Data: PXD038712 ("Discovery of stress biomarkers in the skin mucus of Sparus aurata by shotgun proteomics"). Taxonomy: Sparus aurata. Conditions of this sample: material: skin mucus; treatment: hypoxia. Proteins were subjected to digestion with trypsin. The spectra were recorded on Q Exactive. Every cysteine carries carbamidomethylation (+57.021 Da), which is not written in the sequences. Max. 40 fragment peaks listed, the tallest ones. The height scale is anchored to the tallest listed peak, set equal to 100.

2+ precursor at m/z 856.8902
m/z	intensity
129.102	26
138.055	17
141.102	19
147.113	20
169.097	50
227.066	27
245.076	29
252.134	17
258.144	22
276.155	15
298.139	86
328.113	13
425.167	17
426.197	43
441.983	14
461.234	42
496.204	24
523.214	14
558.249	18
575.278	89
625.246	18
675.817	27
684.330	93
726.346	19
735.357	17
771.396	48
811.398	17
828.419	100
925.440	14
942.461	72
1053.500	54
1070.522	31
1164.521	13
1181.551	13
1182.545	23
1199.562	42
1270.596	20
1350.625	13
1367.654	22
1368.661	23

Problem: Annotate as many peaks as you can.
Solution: [(147.113, "y_1 +K"), (276.155, "y_2 +E"), (461.234, "y_4 +GQ"), (575.278, "y_5 +N"), (771.396, "y_7 +PV"), (828.419, "y_8 +G"), (942.461, "y_9 +N"), (1070.522, "y_10 +Q"), (1199.562, "y_11 +E"), (1270.596, "y_12 +A"), (1367.654, "y_13 +P"), (684.330, "y_13^2"), (245.076, "b_2 +ED"), (129.102, "y_1-18"), (258.144, "y_2-18"), (558.249, "y_5-17"), (811.398, "y_8-17"), (925.440, "y_9-17"), (1053.500, "y_10-17"), (1181.551, "y_11-18"), (1182.545, "y_11-17"), (1350.625, "y_13-17"), (675.817, "y_13-17^2"), (726.346, "y_14-17^2"), (227.066, "b_2-18"), (328.113, "b_3-18"), (425.167, "b_4-18"), (496.204, "b_5-18"), (625.246, "b_6-18"), (141.102, "int(PA-28)"), (169.097, "int(PA)"), (298.139, "int(PAE)"), (426.197, "int(PAEQ)"), (1368.661, "y_13 iso1")]

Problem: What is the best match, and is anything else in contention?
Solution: EDTPAEQNGPVNGQEK (confidence 0.99)

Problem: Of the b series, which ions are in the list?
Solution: b2.

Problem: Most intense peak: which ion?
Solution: The signal at m/z 828.419 corresponds to y_8, namely the last 8 residues (GPVNGQEK), charge 1+.

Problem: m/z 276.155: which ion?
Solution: m/z 276.155 is y_2: the last 2 residues (EK), charge 1+.

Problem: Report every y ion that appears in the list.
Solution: y1, y2, y4, y5, y7, y8, y9, y10, y11, y12 and y13.